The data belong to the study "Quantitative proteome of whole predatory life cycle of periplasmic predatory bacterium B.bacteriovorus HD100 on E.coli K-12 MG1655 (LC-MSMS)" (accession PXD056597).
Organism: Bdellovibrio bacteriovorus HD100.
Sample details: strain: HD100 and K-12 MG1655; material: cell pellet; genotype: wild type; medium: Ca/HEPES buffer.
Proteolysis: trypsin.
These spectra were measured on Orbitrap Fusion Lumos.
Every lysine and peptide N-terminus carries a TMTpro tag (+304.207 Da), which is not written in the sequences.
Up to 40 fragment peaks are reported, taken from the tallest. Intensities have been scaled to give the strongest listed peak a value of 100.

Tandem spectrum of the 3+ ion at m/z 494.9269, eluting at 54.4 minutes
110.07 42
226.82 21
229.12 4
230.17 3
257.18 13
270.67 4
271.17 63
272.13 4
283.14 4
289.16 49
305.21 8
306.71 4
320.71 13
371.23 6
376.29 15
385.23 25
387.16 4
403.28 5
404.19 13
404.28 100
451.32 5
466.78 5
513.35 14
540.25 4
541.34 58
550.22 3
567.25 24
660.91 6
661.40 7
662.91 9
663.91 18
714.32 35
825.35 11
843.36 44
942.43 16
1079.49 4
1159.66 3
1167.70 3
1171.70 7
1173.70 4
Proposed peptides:
- VHVEFYDGGR - secure
Modifications: only the fixed ones
Chemical formula: C61[13C]7H100N16[15N]2O19
Calculated mass: 1481.7588 Da
Error: +0.1 ppm
Bonds covered: 7 of 9
From protein: DNA mismatch repair protein MutL (mutL, Q6MMR0)
Location: 47-56
Organism: Bdellovibrio bacteriovorus
Annotation:
404.28	b1
271.17	b2^2+
541.34	b2
289.16	y3
843.36	y7
110.07	H immonium
714.32	y6
385.23	b4^2+
567.25	y5
942.43	y8
376.29	a1
513.35	a2
404.19	y4
320.71	b3^2+
825.35	y7-H2O
305.21	cleaved tag
272.13	y3-NH3
229.12	int(VE)
540.25	y9^2+
1079.49	y9
387.16	y4-NH3
550.22	y5-NH3